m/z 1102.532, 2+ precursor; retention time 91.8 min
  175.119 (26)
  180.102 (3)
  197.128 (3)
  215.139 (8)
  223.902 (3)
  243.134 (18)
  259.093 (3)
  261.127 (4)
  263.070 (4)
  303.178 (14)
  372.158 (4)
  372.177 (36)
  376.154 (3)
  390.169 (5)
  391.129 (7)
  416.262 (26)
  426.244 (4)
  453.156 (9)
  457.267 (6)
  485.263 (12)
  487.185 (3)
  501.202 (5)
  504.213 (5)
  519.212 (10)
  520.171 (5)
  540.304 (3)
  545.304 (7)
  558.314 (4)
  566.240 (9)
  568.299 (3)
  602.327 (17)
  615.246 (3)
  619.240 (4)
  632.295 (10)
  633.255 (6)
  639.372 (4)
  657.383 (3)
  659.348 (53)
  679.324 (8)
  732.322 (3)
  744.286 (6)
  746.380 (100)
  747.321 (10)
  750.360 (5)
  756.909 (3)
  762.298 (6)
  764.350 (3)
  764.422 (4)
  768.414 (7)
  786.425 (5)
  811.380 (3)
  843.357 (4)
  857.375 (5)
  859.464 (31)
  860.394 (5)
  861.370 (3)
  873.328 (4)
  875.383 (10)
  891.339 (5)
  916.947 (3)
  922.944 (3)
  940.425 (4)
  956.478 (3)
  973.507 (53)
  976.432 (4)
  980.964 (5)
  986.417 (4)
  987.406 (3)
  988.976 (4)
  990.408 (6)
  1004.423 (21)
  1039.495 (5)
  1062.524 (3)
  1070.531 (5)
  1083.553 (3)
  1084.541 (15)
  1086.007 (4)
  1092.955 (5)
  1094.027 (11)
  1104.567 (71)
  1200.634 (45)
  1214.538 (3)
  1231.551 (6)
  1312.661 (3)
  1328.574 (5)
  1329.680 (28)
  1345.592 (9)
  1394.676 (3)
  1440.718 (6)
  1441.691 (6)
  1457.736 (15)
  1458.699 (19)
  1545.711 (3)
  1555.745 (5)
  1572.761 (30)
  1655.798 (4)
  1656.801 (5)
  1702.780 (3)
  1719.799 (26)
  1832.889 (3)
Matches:
- IEEIM(ox)DQEVQNLSGGELQR [very strong, 99%]
Calculated monoisotopic mass: 2203.0427 Da
Explained intensity: 74%
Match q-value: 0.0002
From protein: Protein Pixie (pix, Q9VSS1)
Protein positions: 459-477
Organism: Drosophila melanogaster
Order not shown by the fragments: I1-E2, V9-Q10
Matched peaks: 746.380 y7 | 659.348 y6 | 973.507 y9 | 1200.634 y11 | 372.177 b3 | 859.464 y8 | 1572.761 y14 | 1329.680 y12 | 416.262 y3 | 1719.799 y15 | 175.119 y1 | 1004.423 b8 | 243.134 b2 | 602.327 y5 | 1084.541 y10-NH3 | 1457.736 y13 | 303.178 y2 | 485.263 b4 | 747.321 b6 | 519.212 internal EEIM(ox) | 632.295 b5 | 875.383 b7 | 1345.592 b11 | 215.139 a2 | 545.304 y4 | 391.129 internal M(ox)DQ | 1440.718 y13-NH3 | 457.267 a4 | 1231.551 b10 | 1555.745 y14-NH3 | 520.171 internal M(ox)DQE | 857.375 b7-H2O | 390.169 internal EIM(ox) | 1656.801 y15-CH4SO M+1 | 1039.495 b9-CH4SO | 504.213 internal IM(ox)DQ | 1070.531 p-CH4SO²⁺ | 860.394 y15²⁺ | 1328.574 b11-NH3 | 940.425 b8-CH4SO | 1655.798 y15-CH4SO | 986.417 b8-H2O | 372.158 internal EIM(ox)-H2O | 261.127 internal IM(ox) | 976.432 a8 | 263.070 internal M(ox)D | 1702.780 y15-NH3 | 1312.661 y12-NH3 | 1832.889 y16 | 259.093 internal EE | 916.947 y16²⁺ | 376.154 internal IM(ox)D | 987.406 b8-NH3 | 811.380 b7-CH4SO | 568.299 b5-CH4SO | 1545.711 b13 | 1083.553 y10-H2O | 956.478 y9-NH3 | 1394.676 b12-CH4SO

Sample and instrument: Biological source: Drosophila melanogaster. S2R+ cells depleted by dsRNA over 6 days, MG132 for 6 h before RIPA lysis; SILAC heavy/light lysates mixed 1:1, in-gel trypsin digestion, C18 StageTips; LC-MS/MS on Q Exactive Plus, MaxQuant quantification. Experimental condition: strain: S2R+; material: cells; silac mix: Hakai knockdown (heavy) vs lacZ control knockdown (light), forward. The proteins underwent trypsin digestion. Spectra from Q Exactive Plus, fragmentation method HCD.